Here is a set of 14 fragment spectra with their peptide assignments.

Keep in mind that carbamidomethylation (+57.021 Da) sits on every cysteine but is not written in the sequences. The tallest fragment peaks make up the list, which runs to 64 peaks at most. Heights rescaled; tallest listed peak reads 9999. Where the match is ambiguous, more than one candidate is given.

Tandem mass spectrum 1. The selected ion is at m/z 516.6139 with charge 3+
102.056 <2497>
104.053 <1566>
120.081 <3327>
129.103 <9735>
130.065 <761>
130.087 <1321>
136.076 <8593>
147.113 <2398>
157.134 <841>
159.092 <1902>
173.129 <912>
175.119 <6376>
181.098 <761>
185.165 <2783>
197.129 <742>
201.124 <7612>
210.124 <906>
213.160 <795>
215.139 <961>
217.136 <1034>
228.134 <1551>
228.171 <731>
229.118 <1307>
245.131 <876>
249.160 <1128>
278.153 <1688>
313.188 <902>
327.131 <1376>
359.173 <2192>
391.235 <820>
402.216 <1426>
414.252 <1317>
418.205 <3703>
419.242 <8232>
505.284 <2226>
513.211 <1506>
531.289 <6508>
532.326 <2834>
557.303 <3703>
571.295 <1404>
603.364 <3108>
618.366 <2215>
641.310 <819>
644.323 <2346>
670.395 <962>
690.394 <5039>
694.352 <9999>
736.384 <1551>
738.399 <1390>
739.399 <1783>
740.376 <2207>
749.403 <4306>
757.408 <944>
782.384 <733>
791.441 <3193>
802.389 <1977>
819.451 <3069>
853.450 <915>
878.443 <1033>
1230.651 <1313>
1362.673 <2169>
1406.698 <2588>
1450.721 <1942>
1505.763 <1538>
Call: LKGSGNLEMINIMK
Probability: 90%
PTMs: none
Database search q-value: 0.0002
Measured neutral mass: 1546.820 Da
Assigned peaks: 102.056 imm(E); 104.053 imm(M); 129.103 y1-H2O; 130.087 y1-NH3; 147.113 y1; 278.153 y2; 391.235 y3; 505.284 y4; 557.303 b6; 618.366 y5; 670.395 b7; 749.403 y6; 878.443 y7

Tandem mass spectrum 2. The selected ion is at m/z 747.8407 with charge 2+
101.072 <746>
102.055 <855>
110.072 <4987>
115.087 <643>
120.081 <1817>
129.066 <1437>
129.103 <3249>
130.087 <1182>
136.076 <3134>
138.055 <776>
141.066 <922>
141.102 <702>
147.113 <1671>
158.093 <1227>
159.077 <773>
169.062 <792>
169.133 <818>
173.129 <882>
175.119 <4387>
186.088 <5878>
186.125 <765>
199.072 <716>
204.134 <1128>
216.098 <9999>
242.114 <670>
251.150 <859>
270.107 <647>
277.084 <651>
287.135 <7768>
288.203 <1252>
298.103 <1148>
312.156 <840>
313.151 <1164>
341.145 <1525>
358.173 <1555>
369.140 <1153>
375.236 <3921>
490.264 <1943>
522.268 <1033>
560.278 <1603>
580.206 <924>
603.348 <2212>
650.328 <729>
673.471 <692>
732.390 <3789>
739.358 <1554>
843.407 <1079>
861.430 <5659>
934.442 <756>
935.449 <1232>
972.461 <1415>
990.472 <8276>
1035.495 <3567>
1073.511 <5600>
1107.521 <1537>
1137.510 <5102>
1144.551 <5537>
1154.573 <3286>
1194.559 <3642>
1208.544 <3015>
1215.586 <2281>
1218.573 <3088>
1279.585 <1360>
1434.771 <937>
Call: TNAAM[+15.9949]EEELDSLR
Probability: 99%
PTMs: oxidation on M5
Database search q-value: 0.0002
Measured neutral mass: 1493.667 Da
Assigned peaks: 102.055 imm(E); 158.093 y1-NH3; 175.119 y1; 186.088 int. NA; 199.072 b2-NH3; 216.098 b2; 270.107 b3-NH3; 277.084 int. M[+15.9949]E; 287.135 b3; 288.203 y2; 341.145 b4-NH3; 358.173 b4; 375.236 y3; 490.264 y4; 603.348 y5; 732.390 y6; 861.430 y7; 972.461 y8-H2O; 990.472 y8; 1073.511 y9-CH4SO; 1137.510 y9; 1144.551 y10-CH4SO; 1208.544 y10; 1215.586 y11-CH4SO; 1279.585 y11

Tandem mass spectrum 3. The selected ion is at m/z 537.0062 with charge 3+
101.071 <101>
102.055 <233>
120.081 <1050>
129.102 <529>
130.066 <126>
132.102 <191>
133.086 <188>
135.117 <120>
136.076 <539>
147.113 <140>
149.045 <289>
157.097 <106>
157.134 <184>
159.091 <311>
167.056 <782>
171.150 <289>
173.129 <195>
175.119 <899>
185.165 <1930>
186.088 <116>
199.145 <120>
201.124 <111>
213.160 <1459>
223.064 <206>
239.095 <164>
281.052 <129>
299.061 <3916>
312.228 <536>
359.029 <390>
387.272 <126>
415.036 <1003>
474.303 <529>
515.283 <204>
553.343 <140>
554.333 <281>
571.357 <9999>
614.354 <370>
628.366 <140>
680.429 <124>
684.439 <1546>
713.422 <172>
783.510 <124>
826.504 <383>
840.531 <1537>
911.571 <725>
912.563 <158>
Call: VIVVSSLAGVLPSVLR
Probability: 99%
PTMs: none
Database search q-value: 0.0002
Measured neutral mass: 1607.997 Da
Assigned peaks: 129.102 int. GV-CO; 157.097 int. GV; 171.150 int. VV-CO; 173.129 int. SL-CO; 175.119 y1; 185.165 a2; 199.145 int. VV; 201.124 int. SL; 213.160 b2; 312.228 b3; 387.272 y3; 474.303 y4; 553.343 y5-H2O; 554.333 y5-NH3; 571.357 y5; 680.429 b7-H2O; 684.439 y6; 783.510 y7; 826.504 b9; 840.531 y8; 911.571 y9

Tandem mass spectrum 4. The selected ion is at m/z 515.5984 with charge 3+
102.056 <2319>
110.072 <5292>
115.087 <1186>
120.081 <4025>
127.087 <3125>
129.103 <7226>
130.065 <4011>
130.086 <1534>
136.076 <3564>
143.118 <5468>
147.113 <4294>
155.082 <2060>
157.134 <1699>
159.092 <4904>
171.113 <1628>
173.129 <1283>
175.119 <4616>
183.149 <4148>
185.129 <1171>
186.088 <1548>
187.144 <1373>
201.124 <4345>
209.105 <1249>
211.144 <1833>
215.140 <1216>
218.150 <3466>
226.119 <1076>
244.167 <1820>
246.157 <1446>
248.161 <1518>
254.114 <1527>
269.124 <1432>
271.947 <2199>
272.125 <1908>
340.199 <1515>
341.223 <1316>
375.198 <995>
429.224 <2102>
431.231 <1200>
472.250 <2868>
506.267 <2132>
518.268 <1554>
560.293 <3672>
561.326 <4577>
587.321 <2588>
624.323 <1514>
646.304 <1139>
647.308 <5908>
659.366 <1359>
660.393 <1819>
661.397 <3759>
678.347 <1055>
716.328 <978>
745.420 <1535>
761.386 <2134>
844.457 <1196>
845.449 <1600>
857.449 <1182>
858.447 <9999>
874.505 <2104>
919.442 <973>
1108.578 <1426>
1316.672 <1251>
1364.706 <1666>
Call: DIHAPHENLETLR
Probability: 90%
PTMs: none
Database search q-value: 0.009
Measured neutral mass: 1543.773 Da
Assigned peaks: 102.056 imm(E); 110.072 imm(H); 175.119 y1; 201.124 a2; 429.224 y7-NH3++; 506.267 y8++; 745.420 y6; 1108.578 y9; 1316.672 y11

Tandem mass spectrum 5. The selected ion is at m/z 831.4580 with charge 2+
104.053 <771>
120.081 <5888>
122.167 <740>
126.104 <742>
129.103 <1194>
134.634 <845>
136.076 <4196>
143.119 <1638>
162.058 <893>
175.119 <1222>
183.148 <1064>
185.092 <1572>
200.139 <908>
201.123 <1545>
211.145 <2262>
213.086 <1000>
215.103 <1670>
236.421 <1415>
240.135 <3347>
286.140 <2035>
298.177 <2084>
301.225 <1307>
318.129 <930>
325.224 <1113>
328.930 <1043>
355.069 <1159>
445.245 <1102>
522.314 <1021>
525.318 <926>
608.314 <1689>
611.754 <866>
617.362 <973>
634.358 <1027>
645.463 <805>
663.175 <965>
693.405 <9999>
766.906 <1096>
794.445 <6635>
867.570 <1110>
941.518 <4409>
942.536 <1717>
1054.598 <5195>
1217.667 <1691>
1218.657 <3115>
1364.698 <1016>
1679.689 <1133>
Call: SPLFYLFTPAPPGVR
Probability: 99%
PTMs: none
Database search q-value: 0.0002
Measured neutral mass: 1660.901 Da
Assigned peaks: 120.081 imm(F); 136.076 imm(Y); 175.119 y1; 183.148 int. PL-CO; 185.092 b2; 211.145 int. PL; 298.177 b3; 445.245 b4; 525.318 y5; 608.314 b5; 634.358 int. PLFYL; 693.405 y7; 794.445 y8; 941.518 y9; 1054.598 y10; 1217.667 y11

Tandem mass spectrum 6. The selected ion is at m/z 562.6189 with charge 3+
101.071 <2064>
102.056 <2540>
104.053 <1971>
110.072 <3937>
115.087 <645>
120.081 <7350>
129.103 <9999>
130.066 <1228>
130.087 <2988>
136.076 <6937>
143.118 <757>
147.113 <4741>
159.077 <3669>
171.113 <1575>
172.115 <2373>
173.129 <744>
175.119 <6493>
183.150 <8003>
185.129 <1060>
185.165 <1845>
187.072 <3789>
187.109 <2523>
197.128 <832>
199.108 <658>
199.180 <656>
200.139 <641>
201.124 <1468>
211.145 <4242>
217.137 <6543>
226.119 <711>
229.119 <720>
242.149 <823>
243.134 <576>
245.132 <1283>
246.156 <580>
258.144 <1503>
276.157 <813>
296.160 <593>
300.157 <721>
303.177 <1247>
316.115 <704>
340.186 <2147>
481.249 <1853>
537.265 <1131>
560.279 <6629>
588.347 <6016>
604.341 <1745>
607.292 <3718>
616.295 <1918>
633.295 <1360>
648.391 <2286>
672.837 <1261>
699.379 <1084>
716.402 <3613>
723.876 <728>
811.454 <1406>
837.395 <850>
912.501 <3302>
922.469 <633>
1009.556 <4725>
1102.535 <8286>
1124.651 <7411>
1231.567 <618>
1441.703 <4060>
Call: MLPIEPSEDRLEEK
Probability: 90%
PTMs: none
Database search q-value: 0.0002
Measured neutral mass: 1684.835 Da
Assigned peaks: 102.056 imm(E); 104.053 imm(M); 129.103 y1-H2O; 130.066 y2-NH3++; 130.087 y1-NH3; 147.113 y1; 217.137 a2; 245.132 b2; 258.144 y2-H2O; 276.157 y2; 340.186 int. PIE; 607.292 y10-H2O++; 616.295 y10++; 672.837 y11++; 1102.535 y9; 1231.567 y10; 1441.703 y12

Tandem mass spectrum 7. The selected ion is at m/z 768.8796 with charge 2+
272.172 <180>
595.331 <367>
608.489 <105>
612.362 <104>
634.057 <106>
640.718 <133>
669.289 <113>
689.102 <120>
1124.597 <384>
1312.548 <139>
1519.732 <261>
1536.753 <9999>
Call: [-17.0265]-QTAEQQQQPSRPR
Probability: 90%
PTMs: cyclisation to pyroglutamate on the N-terminus
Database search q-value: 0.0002
Measured neutral mass: 1535.745 Da
Assigned peaks: 272.172 y2; 595.331 y5-NH3; 612.362 y5; 669.289 b6; 1124.597 y9; 1536.753 precursor

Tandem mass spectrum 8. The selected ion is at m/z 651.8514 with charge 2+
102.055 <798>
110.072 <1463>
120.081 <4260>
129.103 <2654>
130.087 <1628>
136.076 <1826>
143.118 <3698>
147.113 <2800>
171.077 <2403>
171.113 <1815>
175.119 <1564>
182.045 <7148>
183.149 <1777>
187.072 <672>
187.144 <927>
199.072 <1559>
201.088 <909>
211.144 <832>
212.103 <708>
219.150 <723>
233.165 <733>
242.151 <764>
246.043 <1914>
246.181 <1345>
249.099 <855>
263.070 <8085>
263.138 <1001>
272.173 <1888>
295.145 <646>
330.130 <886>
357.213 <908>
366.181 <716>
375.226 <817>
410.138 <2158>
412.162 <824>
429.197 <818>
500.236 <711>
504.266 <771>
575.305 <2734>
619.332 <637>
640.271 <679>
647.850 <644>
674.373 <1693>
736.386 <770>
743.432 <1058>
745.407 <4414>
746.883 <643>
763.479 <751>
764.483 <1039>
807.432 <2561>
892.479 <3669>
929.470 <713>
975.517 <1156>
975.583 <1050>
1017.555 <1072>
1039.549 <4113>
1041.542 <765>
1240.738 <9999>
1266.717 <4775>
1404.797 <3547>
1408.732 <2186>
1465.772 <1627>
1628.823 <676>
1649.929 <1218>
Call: GIDPIALEM[+15.9949]LSK
Probability: 90%
PTMs: oxidation on M9
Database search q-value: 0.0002
Measured neutral mass: 1301.688 Da
Assigned peaks: 102.055 imm(E); 129.103 y1-H2O; 130.087 y1-NH3; 143.118 a2; 147.113 y1; 171.113 b2; 736.386 y6; 743.432 y7-CH4SO; 807.432 y7; 892.479 b9-CH4SO; 1017.555 y9

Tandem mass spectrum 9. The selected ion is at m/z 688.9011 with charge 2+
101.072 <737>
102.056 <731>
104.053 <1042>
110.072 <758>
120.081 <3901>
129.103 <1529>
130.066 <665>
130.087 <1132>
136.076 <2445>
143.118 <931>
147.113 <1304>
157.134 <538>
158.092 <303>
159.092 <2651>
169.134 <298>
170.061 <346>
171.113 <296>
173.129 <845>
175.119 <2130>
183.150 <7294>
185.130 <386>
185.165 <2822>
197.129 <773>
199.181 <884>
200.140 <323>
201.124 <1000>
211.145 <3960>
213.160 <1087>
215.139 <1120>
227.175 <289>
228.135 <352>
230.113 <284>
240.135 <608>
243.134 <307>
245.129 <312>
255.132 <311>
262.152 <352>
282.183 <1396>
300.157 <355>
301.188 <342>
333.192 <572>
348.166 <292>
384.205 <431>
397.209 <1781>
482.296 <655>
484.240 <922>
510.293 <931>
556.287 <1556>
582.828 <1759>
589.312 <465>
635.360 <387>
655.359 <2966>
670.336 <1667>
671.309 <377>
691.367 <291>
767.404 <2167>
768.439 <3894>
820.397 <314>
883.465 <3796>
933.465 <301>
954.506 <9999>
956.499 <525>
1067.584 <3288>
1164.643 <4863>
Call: LVPLADIVFFSR
Probability: 99%
PTMs: none
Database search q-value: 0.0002
Measured neutral mass: 1375.788 Da
Assigned peaks: 120.081 imm(F); 157.134 int. LA-CO; 158.092 y1-NH3; 169.134 int. VP-CO; 175.119 y1; 183.150 int. PL-CO; 185.130 int. LA; 185.165 a2; 197.129 int. VP; 211.145 int. PL; 213.160 b2; 245.129 y2-NH3; 262.152 y2; 282.183 int. PLA; 300.157 int. LAD; 397.209 int. PLAD; 510.293 int. PLADI; 556.287 y4; 582.828 y10++; 655.359 y5; 768.439 y6; 883.465 y7; 954.506 y8; 1067.584 y9; 1164.643 y10

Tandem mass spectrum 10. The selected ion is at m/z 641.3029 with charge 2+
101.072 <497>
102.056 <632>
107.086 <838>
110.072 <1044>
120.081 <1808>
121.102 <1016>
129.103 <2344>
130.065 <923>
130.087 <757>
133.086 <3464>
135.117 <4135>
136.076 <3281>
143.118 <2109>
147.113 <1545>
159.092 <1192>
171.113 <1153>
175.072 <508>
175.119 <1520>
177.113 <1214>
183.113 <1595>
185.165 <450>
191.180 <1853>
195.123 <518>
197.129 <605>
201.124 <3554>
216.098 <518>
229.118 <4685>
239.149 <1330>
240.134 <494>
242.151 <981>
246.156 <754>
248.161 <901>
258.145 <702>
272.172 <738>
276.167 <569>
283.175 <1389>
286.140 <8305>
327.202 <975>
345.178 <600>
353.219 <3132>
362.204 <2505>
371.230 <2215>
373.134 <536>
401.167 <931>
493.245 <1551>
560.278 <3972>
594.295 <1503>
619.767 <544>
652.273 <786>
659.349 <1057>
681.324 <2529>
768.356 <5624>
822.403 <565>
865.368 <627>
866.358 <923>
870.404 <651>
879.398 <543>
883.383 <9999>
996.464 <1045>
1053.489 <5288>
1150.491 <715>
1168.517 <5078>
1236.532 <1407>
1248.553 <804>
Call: IDGLDSSTMNTK
Probability: 99%
PTMs: none
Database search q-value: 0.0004
Measured neutral mass: 1280.591 Da
Assigned peaks: 129.103 y1-H2O; 130.087 y1-NH3; 143.118 int. GL-CO; 147.113 y1; 171.113 int. GL; 175.072 int. SS; 201.124 a2; 216.098 int. NT; 229.118 b2; 248.161 y2; 258.145 a3; 286.140 b3; 345.178 y3-NH3; 362.204 y3; 401.167 int. DGLD; 493.245 y4; 594.295 y5; 681.324 y6; 768.356 y7; 865.368 y8-H2O; 866.358 y8-NH3; 883.383 y8; 996.464 y9; 1053.489 y10; 1168.517 y11

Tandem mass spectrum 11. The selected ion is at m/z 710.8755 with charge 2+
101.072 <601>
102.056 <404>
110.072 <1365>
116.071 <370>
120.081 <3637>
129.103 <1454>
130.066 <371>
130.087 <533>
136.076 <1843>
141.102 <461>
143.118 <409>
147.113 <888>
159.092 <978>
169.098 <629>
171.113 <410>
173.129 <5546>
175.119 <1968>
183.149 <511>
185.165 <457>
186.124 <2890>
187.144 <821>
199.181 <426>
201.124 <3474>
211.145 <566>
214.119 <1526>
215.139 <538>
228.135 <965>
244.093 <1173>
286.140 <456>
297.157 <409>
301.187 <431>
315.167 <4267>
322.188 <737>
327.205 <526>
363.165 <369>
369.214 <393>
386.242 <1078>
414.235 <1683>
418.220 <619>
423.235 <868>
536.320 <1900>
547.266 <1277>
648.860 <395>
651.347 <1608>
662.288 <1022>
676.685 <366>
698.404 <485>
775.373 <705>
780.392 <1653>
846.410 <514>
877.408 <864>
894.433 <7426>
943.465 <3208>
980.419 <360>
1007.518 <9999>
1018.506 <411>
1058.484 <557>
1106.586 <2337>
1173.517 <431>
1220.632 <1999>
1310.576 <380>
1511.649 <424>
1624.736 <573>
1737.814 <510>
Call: SLNVLNEDLTFR
Probability: 99%
PTMs: none
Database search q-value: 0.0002
Measured neutral mass: 1419.736 Da
Assigned peaks: 102.056 imm(E); 120.081 imm(F); 173.129 a2; 175.119 y1; 186.124 int. NV-CO; 187.144 int. LT-CO; 201.124 b2; 214.119 int. NV; 215.139 int. LT; 228.135 int. LN; 244.093 int. NE; 297.157 b3-H2O; 315.167 b3; 322.188 y2; 327.205 int. LNV; 386.242 a4; 414.235 b4; 423.235 y3; 536.320 y4; 651.347 y5; 780.392 y6; 877.408 y7-NH3; 894.433 y7; 1007.518 y8; 1106.586 y9; 1220.632 y10

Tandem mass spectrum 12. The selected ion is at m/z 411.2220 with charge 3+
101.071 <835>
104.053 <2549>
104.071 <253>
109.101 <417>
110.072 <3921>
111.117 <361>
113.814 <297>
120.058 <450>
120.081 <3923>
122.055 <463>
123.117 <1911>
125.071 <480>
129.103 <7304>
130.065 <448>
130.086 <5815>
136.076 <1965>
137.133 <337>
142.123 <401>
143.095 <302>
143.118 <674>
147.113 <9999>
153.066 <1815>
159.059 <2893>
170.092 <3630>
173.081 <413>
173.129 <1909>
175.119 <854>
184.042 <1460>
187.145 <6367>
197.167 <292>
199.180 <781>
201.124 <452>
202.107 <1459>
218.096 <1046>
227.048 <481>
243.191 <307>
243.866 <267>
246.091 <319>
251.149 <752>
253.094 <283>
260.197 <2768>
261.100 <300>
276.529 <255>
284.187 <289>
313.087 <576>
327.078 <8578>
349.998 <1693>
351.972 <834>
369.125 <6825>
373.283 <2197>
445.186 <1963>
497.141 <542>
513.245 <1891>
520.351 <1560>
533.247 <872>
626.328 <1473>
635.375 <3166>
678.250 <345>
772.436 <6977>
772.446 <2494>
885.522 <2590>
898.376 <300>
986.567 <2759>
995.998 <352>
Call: NMTLHDFLLK
Probability: 99%
PTMs: none
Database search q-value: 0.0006
Measured neutral mass: 1230.644 Da
Assigned peaks: 104.053 imm(M); 110.072 imm(H); 120.081 imm(F); 129.103 y1-H2O; 130.086 y1-NH3; 147.113 y1; 187.145 y3++; 218.096 a2; 246.091 b2; 251.149 int. LH; 253.094 int. HD; 260.197 y2; 373.283 y3; 513.245 int. LHDF; 520.351 y4; 635.375 y5; 772.436 y6; 885.522 y7; 986.567 y8

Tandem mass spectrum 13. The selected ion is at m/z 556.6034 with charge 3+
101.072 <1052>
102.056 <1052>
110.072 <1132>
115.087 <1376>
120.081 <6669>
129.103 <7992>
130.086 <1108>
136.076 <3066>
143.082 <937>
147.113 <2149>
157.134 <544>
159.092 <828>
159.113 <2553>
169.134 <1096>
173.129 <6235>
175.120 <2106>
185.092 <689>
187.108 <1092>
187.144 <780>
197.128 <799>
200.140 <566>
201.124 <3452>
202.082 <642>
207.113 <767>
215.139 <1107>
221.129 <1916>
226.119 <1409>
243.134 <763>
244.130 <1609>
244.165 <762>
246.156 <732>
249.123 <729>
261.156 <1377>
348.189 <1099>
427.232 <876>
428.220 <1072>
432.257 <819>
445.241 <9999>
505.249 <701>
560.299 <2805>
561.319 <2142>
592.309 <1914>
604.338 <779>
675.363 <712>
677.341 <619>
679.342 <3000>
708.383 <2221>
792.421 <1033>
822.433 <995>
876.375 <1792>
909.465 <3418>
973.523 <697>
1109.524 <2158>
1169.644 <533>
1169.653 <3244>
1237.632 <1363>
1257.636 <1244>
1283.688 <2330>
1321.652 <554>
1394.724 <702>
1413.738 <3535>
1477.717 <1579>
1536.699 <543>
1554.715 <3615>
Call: ISDDKGMELSFPSNK
Probability: 99%
PTMs: none
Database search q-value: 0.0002
Measured neutral mass: 1666.788 Da
Assigned peaks: 102.056 imm(E); 120.081 imm(F); 129.103 y1-H2O; 130.086 y1-NH3; 147.113 y1; 173.129 a2; 185.092 int. PS; 201.124 b2; 202.082 int. SN; 215.139 int. EL-CO; 243.134 int. EL; 244.130 y2-NH3; 261.156 y2; 348.189 y3; 427.232 y4-H2O; 445.241 y4; 592.309 y5; 679.342 y6; 792.421 y7; 876.375 b8; 1109.524 y10; 1237.632 y11; 1536.699 y14-H2O; 1554.715 y14

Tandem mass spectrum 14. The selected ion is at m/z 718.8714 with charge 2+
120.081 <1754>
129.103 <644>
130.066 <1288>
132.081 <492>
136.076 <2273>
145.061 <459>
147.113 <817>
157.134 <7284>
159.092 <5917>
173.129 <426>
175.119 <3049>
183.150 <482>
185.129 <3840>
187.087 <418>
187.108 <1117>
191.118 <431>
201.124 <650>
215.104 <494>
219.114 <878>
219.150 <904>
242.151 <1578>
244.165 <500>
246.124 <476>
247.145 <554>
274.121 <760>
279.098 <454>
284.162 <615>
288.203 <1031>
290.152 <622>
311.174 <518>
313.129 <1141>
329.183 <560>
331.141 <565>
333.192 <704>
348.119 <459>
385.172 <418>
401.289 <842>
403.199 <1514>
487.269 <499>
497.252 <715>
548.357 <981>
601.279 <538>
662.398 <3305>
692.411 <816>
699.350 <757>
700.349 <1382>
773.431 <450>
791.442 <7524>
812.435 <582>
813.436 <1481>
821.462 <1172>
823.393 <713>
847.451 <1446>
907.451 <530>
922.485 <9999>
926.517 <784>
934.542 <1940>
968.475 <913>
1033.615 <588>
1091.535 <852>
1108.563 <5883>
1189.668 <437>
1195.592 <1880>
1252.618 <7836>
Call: ALGSWMENFLLR
Probability: 99%
PTMs: none
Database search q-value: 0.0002
Measured neutral mass: 1435.728 Da
Assigned peaks: 120.081 imm(F); 145.061 int. GS; 157.134 a2; 159.092 imm(W); 175.119 y1; 185.129 b2; 242.151 b3; 246.124 int. SW-CO; 274.121 int. SW; 288.203 y2; 311.174 b4-H2O; 313.129 int. GSW-H2O; 329.183 b4; 331.141 int. GSW; 401.289 y3; 497.252 b5-H2O; 548.357 y4; 662.398 y5; 773.431 y6-H2O; 791.442 y6; 922.485 y7; 1091.535 y8-NH3; 1108.563 y8; 1195.592 y9; 1252.618 y10

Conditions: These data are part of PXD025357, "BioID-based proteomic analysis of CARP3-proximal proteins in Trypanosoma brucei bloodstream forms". Species sampled: Trypanosoma brucei. Protein cleavage by trypsin. For these measurements the instrument was Q Exactive. Fragment m/z values are singly charged equivalents where a charge could be assigned, and as recorded otherwise.